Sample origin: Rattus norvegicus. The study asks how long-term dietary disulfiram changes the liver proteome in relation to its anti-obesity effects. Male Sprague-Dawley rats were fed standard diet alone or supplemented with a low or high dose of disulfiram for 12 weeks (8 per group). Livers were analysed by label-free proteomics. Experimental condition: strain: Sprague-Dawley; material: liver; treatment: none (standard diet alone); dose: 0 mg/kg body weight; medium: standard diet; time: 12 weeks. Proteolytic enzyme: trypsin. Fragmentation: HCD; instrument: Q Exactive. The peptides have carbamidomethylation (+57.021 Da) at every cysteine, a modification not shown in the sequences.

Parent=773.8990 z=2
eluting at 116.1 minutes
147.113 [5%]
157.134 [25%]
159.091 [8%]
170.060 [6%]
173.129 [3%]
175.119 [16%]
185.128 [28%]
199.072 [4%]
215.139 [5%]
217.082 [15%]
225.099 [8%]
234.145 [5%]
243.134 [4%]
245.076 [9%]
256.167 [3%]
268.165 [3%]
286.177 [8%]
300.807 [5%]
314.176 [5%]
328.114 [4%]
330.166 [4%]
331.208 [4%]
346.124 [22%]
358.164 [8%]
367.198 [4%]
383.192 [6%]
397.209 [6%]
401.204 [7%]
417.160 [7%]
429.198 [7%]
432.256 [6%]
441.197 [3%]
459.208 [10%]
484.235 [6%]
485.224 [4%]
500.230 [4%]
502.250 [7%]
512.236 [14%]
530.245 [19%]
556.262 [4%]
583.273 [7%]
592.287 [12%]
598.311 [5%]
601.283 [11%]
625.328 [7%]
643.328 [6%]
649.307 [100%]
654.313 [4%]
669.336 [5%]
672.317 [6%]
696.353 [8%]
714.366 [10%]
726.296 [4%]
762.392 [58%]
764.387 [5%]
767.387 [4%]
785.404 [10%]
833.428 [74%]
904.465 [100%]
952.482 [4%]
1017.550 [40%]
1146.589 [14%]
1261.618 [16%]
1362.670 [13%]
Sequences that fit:
1. ALTDELAALGCTGVR (confidence 99%)
PTMs: only the fixed ones
Monoisotopic mass: 1545.7821 Da
Precursor mass error: +0.9 ppm
Explained intensity: 82%
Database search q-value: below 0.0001
From protein: Estradiol 17-beta-dehydrogenase 11 (Hsd17b11, Q6AYS8)
Location: 198-212
Taxon: Rattus norvegicus
Stretches of unproven order: A1-L2, G13-V14
Matched peaks: 175.119 -> y1 +R | 331.208 -> y3 +GV | 432.256 -> y4 +T | 592.287 -> y5 +C | 649.307 -> y6 +G | 762.392 -> y7 +L | 833.428 -> y8 +A | 904.465 -> y9 +A | 1017.550 -> y10 +L | 1146.589 -> y11 +E | 1261.618 -> y12 +D | 1362.670 -> y13 +T | 185.128 -> b2 +AL | 286.177 -> b3 +T | 401.204 -> b4 +D | 530.245 -> b5 +E | 643.328 -> b6 +L | 714.366 -> b7 +A | 785.404 -> b8 +A | 268.165 -> b3-H2O | 383.192 -> b4-H2O | 512.236 -> b5-H2O | 696.353 -> b7-H2O | 767.387 -> b8-H2O | 157.134 -> a2 | 502.250 -> a5 | 199.072 -> internal TD-H2O | 215.139 -> internal LT | 217.082 -> internal TD | 243.134 -> internal EL | 245.076 -> internal DE | 256.167 -> internal LAA | 328.114 -> internal TDE-H2O | 330.166 -> internal LTD | 346.124 -> internal TDE | 429.198 -> internal DELA | 459.208 -> internal LTDE